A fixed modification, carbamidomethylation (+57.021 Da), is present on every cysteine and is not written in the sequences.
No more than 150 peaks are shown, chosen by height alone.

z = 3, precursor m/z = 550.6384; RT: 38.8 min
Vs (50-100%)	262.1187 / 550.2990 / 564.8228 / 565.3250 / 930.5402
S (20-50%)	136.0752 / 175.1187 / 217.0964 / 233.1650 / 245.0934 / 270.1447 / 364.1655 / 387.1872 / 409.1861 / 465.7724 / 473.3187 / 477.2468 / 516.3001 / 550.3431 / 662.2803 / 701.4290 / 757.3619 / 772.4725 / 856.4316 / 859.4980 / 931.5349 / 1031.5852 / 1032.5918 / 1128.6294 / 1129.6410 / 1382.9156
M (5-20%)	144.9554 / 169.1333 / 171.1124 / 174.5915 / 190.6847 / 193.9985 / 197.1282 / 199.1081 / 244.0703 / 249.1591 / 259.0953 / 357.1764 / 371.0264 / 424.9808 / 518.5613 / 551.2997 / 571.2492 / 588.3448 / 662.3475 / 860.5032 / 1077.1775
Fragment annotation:
175.1187  y1
473.3187  y4
588.3448  y5
701.4290  y6
772.4725  y7
859.4980  y8
930.5402  y9
465.7724  y9^2+
1031.5852  y10
516.3001  y10^2+
1128.6294  y11
564.8228  y11^2+
262.1187  b2
409.1861  b3
245.0934  b2-NH3
171.1124  internal-IG
199.1081  internal-PT
270.1447  internal-PTA
357.1764  internal-PTAS
387.1872  internal-SALD
565.3250  y11^2+ M+1
860.5032  y8 M+1
1032.5918  y10 M+1
Assignment: FNFIPTASALDIGKR
Est. probability: 99%
Next best: none close
PTMs: none
Calculated mass: 1648.8937 Da
Precursor error: -0.2 ppm
Explained intensity: 54%
Backbone bonds with an ion: 11 of 14
Protein: T9SS type A sorting domain-containing protein (Fjoh_3777, A5FDD4)
Position in protein: 688-702
Protein's organism: Flavobacterium johnsoniae
Neutral mass: 1648.893 Da
Residues the ladder does not order: F1-N2, I12-K14

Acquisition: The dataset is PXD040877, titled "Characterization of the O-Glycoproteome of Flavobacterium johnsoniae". Species: Flavobacterium johnsoniae UW101. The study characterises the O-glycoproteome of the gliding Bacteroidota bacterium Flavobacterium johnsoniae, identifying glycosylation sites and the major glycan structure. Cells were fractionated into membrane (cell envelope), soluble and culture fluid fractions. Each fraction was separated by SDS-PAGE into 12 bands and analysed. Sample details: strain: UW101; extract: SDS-PAGE gel bands, trypsin digest. Proteolytic enzyme: trypsin. Instrument used: Orbitrap Fusion Lumos.